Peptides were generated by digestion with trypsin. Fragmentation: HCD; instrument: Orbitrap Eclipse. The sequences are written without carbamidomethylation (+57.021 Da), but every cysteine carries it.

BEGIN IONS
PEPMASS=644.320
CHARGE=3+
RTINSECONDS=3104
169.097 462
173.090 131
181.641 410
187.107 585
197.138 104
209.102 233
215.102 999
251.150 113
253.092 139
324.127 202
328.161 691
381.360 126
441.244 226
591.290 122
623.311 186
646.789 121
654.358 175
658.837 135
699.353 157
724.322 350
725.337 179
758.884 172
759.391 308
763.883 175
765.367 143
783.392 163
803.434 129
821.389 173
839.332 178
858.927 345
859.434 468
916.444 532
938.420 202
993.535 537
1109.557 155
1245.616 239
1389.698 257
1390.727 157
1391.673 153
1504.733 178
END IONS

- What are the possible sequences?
  1. VDAESIAHDPLENVLHAT - 99%

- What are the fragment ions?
  328.161 y3, 441.244 y4, 654.358 y6, 783.392 y7, 993.535 y9, 1245.616 y11, 623.311 y11 2+, 658.837 y12 2+, 758.884 y14 2+, 858.927 y16 2+, 916.444 y17 2+, 215.102 b2, 938.420 b9, 173.090 y2-H2O, 187.107 a2, 209.102 internal AH, 251.150 internal LH, 253.092 internal HD, 324.127 internal AHD, 759.391 y14 2+ iso1, 859.434 y16 2+ iso1

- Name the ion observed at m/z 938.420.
  The peak at m/z 938.420 belongs to b9, i.e. the first 9 residues (VDAESIAHD), charge 1+.

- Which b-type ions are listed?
  b2 and b9.

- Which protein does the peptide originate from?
  Glucosidase 2 subunit alpha (ROT2, P38138), residues 55 to 72.

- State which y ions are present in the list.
  y3, y4, y6, y7, y9, y11, y12, y14, y16 and y17.